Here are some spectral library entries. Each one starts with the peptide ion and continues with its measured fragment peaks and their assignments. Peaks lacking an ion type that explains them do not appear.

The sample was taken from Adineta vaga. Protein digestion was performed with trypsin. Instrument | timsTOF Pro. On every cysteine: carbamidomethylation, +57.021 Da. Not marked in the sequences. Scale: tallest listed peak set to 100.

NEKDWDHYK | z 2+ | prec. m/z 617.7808
{609.269, 100} "precursor-17(2+)"
{863.368, 90} "y6"
{991.465, 56} "y7"
{748.341, 50} "y5"
{447.236, 43} "y3"
{845.356, 31} "y6-18"
{496.237, 27} "y7(2+)"
{487.217, 27} "b4"
{562.263, 24} "y4"
{608.774, 23} "precursor-18(2+)"
{925.381, 21} "b7"
{310.176, 21} "y2"
{552.252, 21} "y8-17(2+)"
{554.197, 19} "int(DWDH)"
{788.319, 18} "b6"
{463.196, 18} "b7(2+)"
{551.750, 17} "y8-18(2+)"
{470.191, 16} "b4-17"
{560.759, 15} "y8(2+)"
{1120.506, 11} "y8"
{416.155, 7} "int(DHY)"
{897.386, 7} "a7"
{354.181, 6} "b3-18"
{908.358, 6} "b7-17"
{469.205, 6} "b4-18"
{730.332, 6} "y5-18"
How sure: high

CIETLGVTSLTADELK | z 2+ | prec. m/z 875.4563
{1133.604, 100} "y11"
{977.515, 87} "y9"
{486.203, 53} "b4-18"
{403.165, 48} "b3"
{599.285, 47} "b5-18"
{246.127, 46} "a2"
{504.214, 41} "b4"
{1076.587, 23} "y10"
{676.351, 23} "y6"
{274.123, 22} "b2"
{674.325, 19} "b6"
{617.298, 19} "b5"
{773.386, 16} "b7"
{789.435, 16} "y7"
{1347.743, 16} "y13"
{589.301, 16} "a5"
{1246.685, 13} "y12"
{656.309, 9} "b6-18"
{866.440, 7} "precursor-18(2+)"
{575.308, 7} "y5"
{755.376, 7} "b7-18"
{1476.786, 6} "y14"
{389.240, 6} "y3"
{401.204, 6} "int(ETLG)"
{476.218, 5} "a4"
{856.424, 5} "b8-18"
{745.394, 5} "a7"
{457.269, 4} "int(IETL)"
{371.232, 4} "y3-18"
How sure: high

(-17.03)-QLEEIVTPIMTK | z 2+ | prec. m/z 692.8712
{789.453, 100} "y7"
{690.384, 81} "y6"
{589.338, 68} "y5"
{483.209, 65} "b4"
{902.536, 34} "y8"
{596.292, 33} "b5"
{354.166, 31} "b3"
{259.092, 25} "int(EE)"
{568.300, 18} "a5"
{379.202, 15} "y3"
{1031.576, 10} "y9"
{326.171, 10} "a3"
{695.361, 9} "b6"
{465.199, 8} "b4-18"
{455.212, 8} "a4"
{241.082, 8} "int(EE-18)"
{796.409, 7} "b7"
{372.178, 6} "int(LEE)"
{771.442, 6} "y7-18"
{443.233, 6} "int(TPIM)"
{411.261, 4} "int(IVTP)"
{672.373, 4} "y6-18"
{248.159, 3} "y2"
{492.285, 3} "y4"
{778.405, 2} "b7-18"
{1013.569, 2} "y9-18"
{572.310, 2} "y5-17"
{298.176, 2} "int(VTP)"
{628.848, 1} "y11-17(2+)"
{677.356, 1} "b6-18"
How sure: high

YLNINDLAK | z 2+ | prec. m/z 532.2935
{787.430, 100} "y7"
{673.391, 29} "y6"
{560.302, 23} "y5"
{770.406, 21} "y7-17"
{249.160, 20} "a2"
{900.515, 19} "y8"
{446.263, 12} "y4"
{343.161, 12} "int(IND)"
{542.295, 8} "y5-18"
{883.487, 6} "y8-17"
{733.347, 5} "b6"
{277.156, 4} "b2"
{391.198, 4} "b3"
{331.233, 3} "y3"
{543.277, 3} "y5-17"
How sure: fairly high